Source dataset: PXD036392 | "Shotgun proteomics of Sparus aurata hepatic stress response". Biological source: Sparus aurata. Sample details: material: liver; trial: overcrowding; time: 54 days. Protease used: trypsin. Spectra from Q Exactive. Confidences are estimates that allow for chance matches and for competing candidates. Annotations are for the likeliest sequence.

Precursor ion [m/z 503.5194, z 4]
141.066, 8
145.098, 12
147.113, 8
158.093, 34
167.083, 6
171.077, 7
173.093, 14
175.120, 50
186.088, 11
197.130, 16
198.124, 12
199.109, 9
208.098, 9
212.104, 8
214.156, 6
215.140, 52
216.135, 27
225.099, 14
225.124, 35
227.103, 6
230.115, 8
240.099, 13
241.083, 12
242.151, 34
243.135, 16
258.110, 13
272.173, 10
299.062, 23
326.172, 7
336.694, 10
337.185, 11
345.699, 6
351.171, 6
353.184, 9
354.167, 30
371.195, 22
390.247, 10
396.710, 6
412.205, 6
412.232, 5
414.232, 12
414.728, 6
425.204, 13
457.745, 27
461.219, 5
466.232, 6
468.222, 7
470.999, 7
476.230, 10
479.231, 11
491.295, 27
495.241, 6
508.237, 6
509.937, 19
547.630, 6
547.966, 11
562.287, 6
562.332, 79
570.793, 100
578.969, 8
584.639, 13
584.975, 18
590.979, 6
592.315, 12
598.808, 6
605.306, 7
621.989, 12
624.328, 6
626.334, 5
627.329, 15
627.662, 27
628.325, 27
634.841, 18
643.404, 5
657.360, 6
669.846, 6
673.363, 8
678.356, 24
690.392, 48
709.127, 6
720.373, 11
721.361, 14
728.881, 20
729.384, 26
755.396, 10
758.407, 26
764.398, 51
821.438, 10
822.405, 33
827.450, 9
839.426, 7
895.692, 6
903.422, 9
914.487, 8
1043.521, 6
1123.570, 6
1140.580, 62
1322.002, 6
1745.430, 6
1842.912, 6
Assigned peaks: y10(2+) at 570.79; y5 at 562.33; y10 at 1140.58; internal-EL-CO at 215.14; y14(2+) at 764.40; y1 at 175.12; y6 at 690.39; b2-NH3 at 225.12; y1-NH3 at 158.09; b2 at 242.15; b3-NH3 at 354.17; y4 at 491.30; y8(2+) at 457.75; internal-SK at 216.14; y13(2+) isotope at 729.38; y12(2+) at 678.36; b3 at 371.20; y13(2+) at 728.88; y14(3+) at 509.94; y11(2+) at 634.84; internal-EL at 243.14; internal-AT at 173.09; internal-SH at 225.10; internal-QE-H2O at 240.10; internal-QE at 258.11; internal-SK-H2O at 198.12; internal-AT-CO at 145.10; y7(2+) at 414.23; y6-NH3(2+) at 337.19; y15(3+) isotope at 547.97; y13-NH3(2+) at 720.37; y14-H2O(2+) at 755.40; y6-H2O(2+) at 336.69; y3 at 390.25; internal-PE-CO at 199.11; b3-H2O at 353.18; y7 at 827.45; y8 at 914.49; y6-NH3 at 673.36; internal-QE-CO at 230.12; y9 at 1043.52; a2 at 214.16; y6(2+) at 345.70; internal-PE at 227.10; y12-NH3(2+) at 669.85; y15(3+) at 547.63
Candidate: LQELATSKPESHQATSKR [very strong]
PTMs: none
Share of listed intensity explained: 66%
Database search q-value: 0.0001
From protein: Fatty acid synthase (FASN, A0A671VHI1)
Measured neutral mass: 2010.048 Da
Residues the ladder does not order: L1-Q2, S16-K17